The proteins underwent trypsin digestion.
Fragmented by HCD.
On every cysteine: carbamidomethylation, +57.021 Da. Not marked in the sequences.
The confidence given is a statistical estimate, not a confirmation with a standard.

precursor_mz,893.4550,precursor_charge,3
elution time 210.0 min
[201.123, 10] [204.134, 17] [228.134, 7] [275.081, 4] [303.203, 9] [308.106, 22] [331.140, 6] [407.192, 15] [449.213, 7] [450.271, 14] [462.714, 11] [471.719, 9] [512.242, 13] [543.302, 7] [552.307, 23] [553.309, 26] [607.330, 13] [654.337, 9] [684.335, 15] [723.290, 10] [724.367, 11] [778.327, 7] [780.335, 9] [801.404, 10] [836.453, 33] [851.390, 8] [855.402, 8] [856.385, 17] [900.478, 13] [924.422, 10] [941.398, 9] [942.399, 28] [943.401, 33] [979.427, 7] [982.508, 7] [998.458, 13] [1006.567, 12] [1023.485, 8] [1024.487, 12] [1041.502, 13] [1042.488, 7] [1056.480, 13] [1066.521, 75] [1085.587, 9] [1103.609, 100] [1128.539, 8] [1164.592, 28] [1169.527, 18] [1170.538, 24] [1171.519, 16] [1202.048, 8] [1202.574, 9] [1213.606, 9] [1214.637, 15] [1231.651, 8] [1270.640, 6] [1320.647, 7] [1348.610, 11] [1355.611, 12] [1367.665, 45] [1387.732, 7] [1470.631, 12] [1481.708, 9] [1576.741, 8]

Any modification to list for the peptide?
Yes, list carbamylation on the N-terminus.

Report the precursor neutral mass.
Neutral mass: 2677.343 Da; formula: (m/z − 1.00728) × 3.

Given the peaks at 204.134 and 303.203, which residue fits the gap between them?
Observed 99.069, residue mass 99.068, matched to valine (V).

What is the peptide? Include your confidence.
[+43.0058]-KYGGPPPDSVYSGVQPGIGTEVFVGK
Chance of being right: 99%

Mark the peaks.
| m/z | ion |
|---|---|
| 204.134 | y2 |
| 303.203 | y3 |
| 450.271 | y4 |
| 836.453 | y8 |
| 1006.567 | y10 |
| 1103.609 | y11 |
| 552.307 | y11(2+) |
| 1231.651 | y12 |
| 449.213 | b4 |
| 855.402 | b8 |
| 471.719 | b9(2+) |
| 1041.502 | b10 |
| 1348.610 | b13 |
| 1085.587 | y11-H2O |
| 543.302 | y11-H2O(2+) |
| 1214.637 | y12-NH3 |
| 607.330 | y12-H2O(2+) |
| 924.422 | b9-H2O |
| 462.714 | b9-H2O(2+) |
| 1023.485 | b10-H2O |
| 1024.487 | b10-NH3 |
| 512.242 | b10-H2O(2+) |
| 228.134 | internal GIG |
| 407.192 | internal PPPD |